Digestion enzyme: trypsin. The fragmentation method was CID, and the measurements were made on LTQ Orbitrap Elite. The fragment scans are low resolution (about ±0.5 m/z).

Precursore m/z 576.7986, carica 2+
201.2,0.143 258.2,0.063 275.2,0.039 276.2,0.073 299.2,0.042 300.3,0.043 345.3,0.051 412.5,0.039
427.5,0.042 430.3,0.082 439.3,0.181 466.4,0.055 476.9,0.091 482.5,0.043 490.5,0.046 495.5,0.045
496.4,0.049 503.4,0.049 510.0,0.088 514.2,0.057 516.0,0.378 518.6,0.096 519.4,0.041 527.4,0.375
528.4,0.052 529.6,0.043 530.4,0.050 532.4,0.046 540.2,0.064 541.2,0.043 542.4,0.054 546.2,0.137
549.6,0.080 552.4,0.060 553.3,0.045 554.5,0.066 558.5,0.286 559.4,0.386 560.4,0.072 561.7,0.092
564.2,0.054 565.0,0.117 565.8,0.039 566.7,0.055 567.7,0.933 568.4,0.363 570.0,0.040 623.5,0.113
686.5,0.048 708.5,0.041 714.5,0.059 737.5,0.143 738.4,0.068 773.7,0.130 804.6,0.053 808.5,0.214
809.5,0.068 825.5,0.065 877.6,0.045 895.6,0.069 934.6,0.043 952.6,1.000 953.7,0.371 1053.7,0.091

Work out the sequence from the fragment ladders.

The 2+ precursor at m/z 576.7986 corresponds to a neutral mass of 1151.583 Da.

y ions: C-terminus first, starting mass water plus a proton (19.018):
y2 276.2: +257.2 = a gap (could be A + W, or E + K/Q, or R + T, in either order)
y3 439.3: +163.1 = Y
y4 552.4: +113.1 = L/I
y5 623.5: +71.1 = A
y6 737.5: +114.0 = N
y7 808.5: +71.0 = A
y8 895.6: +87.1 = S
y9 952.6: +57.0 = G
y10 1053.7: +101.1 = T
The whole peptide (MH+) lies 98.9 above the last y ion, matching V

For the b series, read from the N-terminus and start from a proton (1.007):
b2 201.2: +200.2 = a gap (could be A + E, or C + P, or L/I + S, or T + V, in either order)
b4 345.3: +144.1 = a gap (could be G + S, in either order)
b6 530.4: +185.1 = a gap (could be A + N, or G + K/Q, in either order)
b8 714.5: +184.1 = a gap (could be A + L/I, or P + S, in either order)
Beyond the last b ion, up to the whole peptide (MH+, less water): 420.1 = a gap, left open

These singly charged ions give only part of the sequence: VTGSANALY[257.2 Da]. Leu and Ile weigh the same, so both are written L.

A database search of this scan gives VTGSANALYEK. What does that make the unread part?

EK weighs 257.138, for the gap of 257.2.
Whole peptide: calculated 1151.582 Da, measured 1151.583.

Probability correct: 99%
Identified fragments: 201.2 [b2], 276.2 [y2], 345.3 [b4], 439.3 [y3], 476.9 [y9^2], 527.4 [y10^2], 530.4 [b6], 552.4 [y4], 567.7 [parent-18^2], 623.5 [y5], 686.5 [a8], 714.5 [b8], 737.5 [y6], 738.4 [y6 isotope], 808.5 [y7], 809.5 [y7 isotope], 895.6 [y8], 952.6 [y9], 953.7 [y9 isotope], 1053.7 [y10]